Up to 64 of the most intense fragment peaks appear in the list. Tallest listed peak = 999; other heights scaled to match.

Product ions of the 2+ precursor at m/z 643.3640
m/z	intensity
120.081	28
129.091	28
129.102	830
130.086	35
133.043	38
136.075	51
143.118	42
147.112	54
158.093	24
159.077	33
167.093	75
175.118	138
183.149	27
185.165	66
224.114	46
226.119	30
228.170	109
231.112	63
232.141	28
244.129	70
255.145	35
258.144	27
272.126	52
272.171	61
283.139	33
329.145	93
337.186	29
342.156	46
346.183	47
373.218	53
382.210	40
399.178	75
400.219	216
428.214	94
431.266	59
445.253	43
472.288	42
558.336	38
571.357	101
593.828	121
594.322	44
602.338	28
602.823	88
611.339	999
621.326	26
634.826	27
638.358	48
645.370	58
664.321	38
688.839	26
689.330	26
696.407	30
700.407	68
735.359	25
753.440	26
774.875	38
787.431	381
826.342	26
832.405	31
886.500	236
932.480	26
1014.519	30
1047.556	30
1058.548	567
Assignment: VKD[Carbamidomethyl]VSEVVTPR
Confidence: probable
Also possible: none
Calculated monoisotopic mass: 1284.7038 Da
Error: +7.5 ppm
Bonds covered: 9 of 10
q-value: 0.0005
Neutral mass: 1284.713 Da
Residues whose order the peaks leave open: S5-E6
Identified fragments: [(1058.548, "y9"), (787.431, "y7"), (886.500, "y8"), (400.219, "b3"), (175.118, "y1"), (593.828, "y10(2+)"), (228.170, "b2"), (571.357, "y5"), (272.171, "y2"), (373.218, "y3"), (472.288, "y4"), (382.210, "b3-H2O"), (255.145, "y2-NH3"), (158.093, "y1-NH3")]

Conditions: Proteins were subjected to digestion with trypsin. The spectra come from Q Exactive HF, and fragmentation was by HCD.